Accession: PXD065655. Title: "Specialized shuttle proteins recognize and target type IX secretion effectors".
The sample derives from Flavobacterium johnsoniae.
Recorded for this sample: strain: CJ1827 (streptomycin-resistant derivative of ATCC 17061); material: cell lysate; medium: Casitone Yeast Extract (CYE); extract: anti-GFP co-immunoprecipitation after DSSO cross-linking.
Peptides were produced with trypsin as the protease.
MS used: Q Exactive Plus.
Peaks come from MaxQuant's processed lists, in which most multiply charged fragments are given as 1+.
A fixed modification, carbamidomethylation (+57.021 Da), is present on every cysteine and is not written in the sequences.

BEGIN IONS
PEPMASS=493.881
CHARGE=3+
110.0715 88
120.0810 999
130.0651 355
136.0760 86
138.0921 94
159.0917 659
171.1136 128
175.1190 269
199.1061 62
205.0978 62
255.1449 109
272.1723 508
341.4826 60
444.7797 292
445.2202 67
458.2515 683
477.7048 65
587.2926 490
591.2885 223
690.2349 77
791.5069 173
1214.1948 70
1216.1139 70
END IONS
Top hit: FGGDTDNWEWPR [90%]
Chemical formula: C67H86N18O21
Matched intensity: 68%
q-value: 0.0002
Assignments: F immonium = 120.0810; y3 = 458.2515; W immonium = 159.0917; y2 = 272.1723; y4 = 587.2926; y1 = 175.1190; y2-NH3 = 255.1449; b7-NH3 = 690.2349; b2 = 205.0978